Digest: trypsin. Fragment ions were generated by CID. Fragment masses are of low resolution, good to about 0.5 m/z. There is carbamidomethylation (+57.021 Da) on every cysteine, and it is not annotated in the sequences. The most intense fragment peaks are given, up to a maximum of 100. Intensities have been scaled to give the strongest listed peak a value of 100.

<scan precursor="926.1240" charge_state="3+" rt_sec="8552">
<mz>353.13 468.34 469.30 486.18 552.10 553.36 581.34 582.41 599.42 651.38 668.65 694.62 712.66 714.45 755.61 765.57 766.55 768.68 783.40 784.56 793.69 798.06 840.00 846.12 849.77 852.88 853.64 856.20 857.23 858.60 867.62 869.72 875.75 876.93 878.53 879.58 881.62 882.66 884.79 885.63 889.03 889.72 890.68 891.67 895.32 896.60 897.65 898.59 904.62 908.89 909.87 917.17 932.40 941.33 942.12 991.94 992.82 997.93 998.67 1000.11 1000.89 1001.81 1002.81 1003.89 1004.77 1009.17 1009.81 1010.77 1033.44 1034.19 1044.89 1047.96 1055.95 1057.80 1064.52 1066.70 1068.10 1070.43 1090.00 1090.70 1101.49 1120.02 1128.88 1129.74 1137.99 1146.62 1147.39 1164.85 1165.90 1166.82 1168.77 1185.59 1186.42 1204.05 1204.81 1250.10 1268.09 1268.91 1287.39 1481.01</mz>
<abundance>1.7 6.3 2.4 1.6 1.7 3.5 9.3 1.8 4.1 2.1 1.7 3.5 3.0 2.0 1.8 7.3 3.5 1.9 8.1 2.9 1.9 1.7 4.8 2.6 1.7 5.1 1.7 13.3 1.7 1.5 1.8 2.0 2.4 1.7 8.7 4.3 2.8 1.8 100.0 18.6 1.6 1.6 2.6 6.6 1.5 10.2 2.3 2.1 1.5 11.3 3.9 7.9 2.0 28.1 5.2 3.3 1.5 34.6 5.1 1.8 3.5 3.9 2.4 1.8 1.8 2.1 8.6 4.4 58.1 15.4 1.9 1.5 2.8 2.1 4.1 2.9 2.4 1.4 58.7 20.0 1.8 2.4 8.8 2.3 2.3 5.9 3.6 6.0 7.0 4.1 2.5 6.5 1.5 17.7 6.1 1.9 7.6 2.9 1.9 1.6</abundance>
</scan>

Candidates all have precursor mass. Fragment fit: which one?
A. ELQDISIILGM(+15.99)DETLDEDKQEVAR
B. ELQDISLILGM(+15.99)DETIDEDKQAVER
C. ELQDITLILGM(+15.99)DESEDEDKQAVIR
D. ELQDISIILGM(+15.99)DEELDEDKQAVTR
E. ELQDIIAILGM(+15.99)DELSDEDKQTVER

E. Ion matches (b and y): 5 for A, 5 for B, 7 for C, 6 for D and 18 for E.

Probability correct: 99%
Annotation: 468.34 is b4-H2O, 581.34 is b5-H2O, 582.41 is b5-H2O+i, 599.42 is b5, 765.57 is b7-H2O, 783.40 is b7, 784.56 is b7+i, 856.20 is y14²⁺, 884.79 is y15²⁺, 896.60 is b8, 897.65 is b8+i, 941.33 is y16²⁺, 997.93 is y17²⁺, 1009.17 is b18²⁺, 1009.81 is b9, 1010.77 is b9+i, 1033.44 is y18²⁺, 1066.70 is b10, 1090.00 is y19²⁺, 1204.05 is y21²⁺